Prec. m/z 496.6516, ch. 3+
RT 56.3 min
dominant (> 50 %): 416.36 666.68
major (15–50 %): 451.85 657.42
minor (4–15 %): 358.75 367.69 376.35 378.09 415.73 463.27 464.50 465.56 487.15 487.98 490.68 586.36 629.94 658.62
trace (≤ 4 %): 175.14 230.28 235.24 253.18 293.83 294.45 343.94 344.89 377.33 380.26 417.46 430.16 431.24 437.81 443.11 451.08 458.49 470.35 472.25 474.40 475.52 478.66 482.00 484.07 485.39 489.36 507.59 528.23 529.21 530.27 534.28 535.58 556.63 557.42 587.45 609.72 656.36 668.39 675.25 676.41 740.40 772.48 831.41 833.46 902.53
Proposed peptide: [TMT6plex]-K[TMT6plex]EDAPIK[TMT6plex] 99%
Modifications: a TMT 6/10/11-plex tag on the N-terminus, a TMT 6/10/11-plex tag on K1 and a TMT 6/10/11-plex tag on K7
Matched intensity: 44%
Backbone bonds with an ion: 6 of 6
Stretches of unproven order: none
Interpreted peaks: 376.35 (y1), 489.36 (y2), 586.36 (y3), 657.42 (y4), 772.48 (y5), 587.45 (b1), 358.75 (b2++), 831.41 (b3), 416.36 (b3++), 377.33 (y1 13C)

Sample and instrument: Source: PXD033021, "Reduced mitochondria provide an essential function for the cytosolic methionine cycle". Derived from Paratrimastix pyriformis. Experimental condition: material: cells; tmt channels: differential centrifugation subcellular fractions (LOPIT). Proteins were digested with trypsin. Instrument = Orbitrap Fusion; fragmentation = CID. Low-resolution MS/MS; allow 0.5 m/z on fragment masses.